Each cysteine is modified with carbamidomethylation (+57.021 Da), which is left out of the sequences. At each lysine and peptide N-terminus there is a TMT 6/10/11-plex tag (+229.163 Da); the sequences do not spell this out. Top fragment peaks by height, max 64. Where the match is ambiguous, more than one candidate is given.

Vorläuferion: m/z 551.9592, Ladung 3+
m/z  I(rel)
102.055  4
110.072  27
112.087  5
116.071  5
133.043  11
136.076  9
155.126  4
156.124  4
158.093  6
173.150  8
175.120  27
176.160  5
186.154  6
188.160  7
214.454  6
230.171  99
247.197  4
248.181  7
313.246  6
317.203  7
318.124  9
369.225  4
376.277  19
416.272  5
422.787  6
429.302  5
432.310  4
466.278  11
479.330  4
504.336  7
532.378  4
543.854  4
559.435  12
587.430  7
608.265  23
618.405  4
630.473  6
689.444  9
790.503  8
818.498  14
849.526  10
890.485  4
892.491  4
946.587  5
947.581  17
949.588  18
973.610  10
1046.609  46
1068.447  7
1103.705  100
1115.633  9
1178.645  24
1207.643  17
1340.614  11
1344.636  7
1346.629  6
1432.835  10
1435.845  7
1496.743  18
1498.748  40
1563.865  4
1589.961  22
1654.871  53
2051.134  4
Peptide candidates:
* KACLDCICR, probability 95%
Elemental formula: C62[13C]8H122N18[15N]2O19S3
Calculated mass: 1652.8566 Da
Matched intensity: 31%
Cleavages seen: 4 of 8
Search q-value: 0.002
Source protein: E3 ubiquitin-protein ligase MSL2 (MSL2, Q9HCI7)
Organism: Homo sapiens
Precursor neutral mass: 1652.856 Da
Assigned peaks: 112.09 [imm. R-NH3]; 133.04 [imm. C(cam)]; 158.09 [y1-NH3+]; 175.12 [y1+]; 230.17 [tag ion]; 318.12 [y2-NH3+]; 559.44 [a1+]; 587.43 [b1+]; 608.27 [y4+]; 630.47 [a2+]; 790.50 [a3+]; 818.50 [b3+]; 1046.61 [b5+]

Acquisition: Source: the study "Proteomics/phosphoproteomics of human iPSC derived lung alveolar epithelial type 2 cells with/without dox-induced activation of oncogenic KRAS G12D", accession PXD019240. Source organism: Homo sapiens. Recorded for this sample: strain: iPSC line with NKX2-1 GFP and SFTPC tdTomato reporters; material: iPSC-derived alveolar epithelial type 2 cells; genotype: doxycycline-inducible KRAS G12D in AAVS1; extract: whole proteome; tmt mix: doxycycline vs vehicle. The digest was prepared with trypsin. The instrument used was Q Exactive HF-X. Processing: isotope clusters collapsed and converted to charge 1; other peaks left as measured.